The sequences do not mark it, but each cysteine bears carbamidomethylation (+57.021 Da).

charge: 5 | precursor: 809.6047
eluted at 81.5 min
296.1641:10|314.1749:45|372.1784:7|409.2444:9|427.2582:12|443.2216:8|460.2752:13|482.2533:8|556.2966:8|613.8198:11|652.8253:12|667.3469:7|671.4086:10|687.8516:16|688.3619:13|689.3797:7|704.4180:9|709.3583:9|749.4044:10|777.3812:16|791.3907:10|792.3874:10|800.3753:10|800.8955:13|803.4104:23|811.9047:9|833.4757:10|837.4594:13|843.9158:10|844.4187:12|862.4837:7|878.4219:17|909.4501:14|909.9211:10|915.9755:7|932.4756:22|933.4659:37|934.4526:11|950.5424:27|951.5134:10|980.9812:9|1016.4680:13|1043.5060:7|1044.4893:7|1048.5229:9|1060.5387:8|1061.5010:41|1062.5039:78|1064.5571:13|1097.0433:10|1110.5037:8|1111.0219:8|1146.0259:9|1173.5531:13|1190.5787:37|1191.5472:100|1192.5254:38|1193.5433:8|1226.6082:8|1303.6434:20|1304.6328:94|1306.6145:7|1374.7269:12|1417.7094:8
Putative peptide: RHSTPIGISNYPESTIATSDVMSESMVETHDPILGSGK (confidence 90%)
Molecular formula: C171H275N47O62S2 | Calculated monoisotopic mass: 4042.9252 Da | Precursor error: +15.3 ppm | Bond coverage: 10 of 37 | Taxon: Homo sapiens | Observed mass: 4042.987 Da | Order taken from the database: R1-T4, P5-G7, S9-Y11, P12-I16, T18-S19, D20-M22, E24-D31, P32-K38
Fragment matches:
482.2533 → b4+
613.8198 → b11++
671.4086 → y7+
749.4044 → b7+
791.3907 → y15-H2O++
800.3753 → y15++
811.9047 → b15-H2O++
843.9158 → y16++
844.4187 → y16++ isotope
862.4837 → b8+
1016.4680 → y19++
1061.5010 → y30+++
1110.5037 → y21++
1146.0259 → y22++
1193.5433 → y23-H2O++
1226.6082 → b11+

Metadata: Organism: Homo sapiens. Peptides were produced with trypsin as the protease. Run on Q Exactive, fragmented with HCD.